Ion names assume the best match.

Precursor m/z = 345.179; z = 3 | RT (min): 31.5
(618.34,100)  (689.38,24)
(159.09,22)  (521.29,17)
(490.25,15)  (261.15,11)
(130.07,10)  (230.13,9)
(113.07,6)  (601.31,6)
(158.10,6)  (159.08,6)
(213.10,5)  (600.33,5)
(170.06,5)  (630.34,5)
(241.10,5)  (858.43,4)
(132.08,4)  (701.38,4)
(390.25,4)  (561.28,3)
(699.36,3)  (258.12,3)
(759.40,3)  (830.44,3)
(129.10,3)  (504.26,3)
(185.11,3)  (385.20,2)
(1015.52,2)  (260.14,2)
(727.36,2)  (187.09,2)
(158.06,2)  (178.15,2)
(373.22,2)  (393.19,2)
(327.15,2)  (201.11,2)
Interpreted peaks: {"y1-H2O": 129.10, "b2": 159.08, "immonium W": 159.09, "internal-WA-CO": 230.13, "internal-WA": 258.12, "y4^2+": 261.15, "b3-H2O": 327.15, "y3-NH3": 373.22, "internal-PMR": 385.20, "y3": 390.25, "y4-NH3": 504.26, "y4": 521.29, "y5-H2O": 600.33, "y5-NH3": 601.31, "y5": 618.34, "y6": 689.38, "y7-NH3": 858.43}
Call: GTWAPMRSK 99%
Elemental formula: C45H72N14O12S | Theoretical neutral mass: 1032.5175 Da | From protein: E3 SUMO-protein ligase PIAS1 (PIAS1, O75925) | Location: 411-419 | Protein's organism: Homo sapiens | Measured neutral mass: 1032.515 Da | Order not shown by the fragments: G1-T2, R7-K9

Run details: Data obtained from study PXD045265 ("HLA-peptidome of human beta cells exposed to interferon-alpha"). Organism of origin: Homo sapiens. Sample conditions: strain: ECN90 beta-cell line; material: pancreatic beta cells; treatment: interferon-alpha; fraction: odd HPLC fractions pool. The peptides were measured without protease digestion. Acquisition instrument: Q Exactive HF.